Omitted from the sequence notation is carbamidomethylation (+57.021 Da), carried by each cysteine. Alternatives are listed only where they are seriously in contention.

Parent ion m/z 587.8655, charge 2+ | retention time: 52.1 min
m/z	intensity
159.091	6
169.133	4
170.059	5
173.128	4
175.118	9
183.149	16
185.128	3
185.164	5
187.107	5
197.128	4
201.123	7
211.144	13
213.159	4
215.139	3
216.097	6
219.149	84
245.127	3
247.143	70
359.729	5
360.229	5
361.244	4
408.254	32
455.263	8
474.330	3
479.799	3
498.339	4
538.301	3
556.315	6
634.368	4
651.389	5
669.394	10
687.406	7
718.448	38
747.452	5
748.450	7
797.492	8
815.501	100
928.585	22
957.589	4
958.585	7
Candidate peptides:
  FVLPPFLTLK - confident, 99%
Modified residues: none
Calculated mass: 1173.7162 Da
Precursor error: +0.2 ppm
Intensity explained: 82%
Precursor neutral mass: 1173.716 Da
Order not fixed by the main ion series: F1-V2, P5-F6, T8-K10
Peak annotations: 361.24 is y3; 474.33 is y4; 718.45 is y6; 359.73 is y6 2+; 815.50 is y7; 408.25 is y7 2+; 928.59 is y8; 247.14 is b2; 360.23 is b3; 797.49 is y7-H2O; 219.15 is a2; 183.15 is LP-CO internal; 185.16 is VL-CO internal; 197.13 is LT-H2O internal; 211.14 is LP internal; 213.16 is VL internal; 215.14 is LT internal; 245.13 is PF internal; 455.26 is LPPF internal; 556.32 is PPFLT internal; 669.39 is PPFLTL internal

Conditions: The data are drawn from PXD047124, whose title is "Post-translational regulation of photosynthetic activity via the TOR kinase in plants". The sample derives from Nicotiana benthamiana. Agroinfiltrated leaves; biotin-labelled proteins enriched on streptavidin beads, or GFP-fusions immunoprecipitated with anti-GFP nanobody beads; on-bead or S-trap trypsin digestion; C18 nanoLC, Q Exactive Plus positive mode, top-10 DDA. Conditions of this sample: material: leaf; treatment: biotin labelling; time: 30 min; extract: streptavidin enrichment of biotinylated proteins. The digestion used trypsin. How were the ions fragmented? By HCD.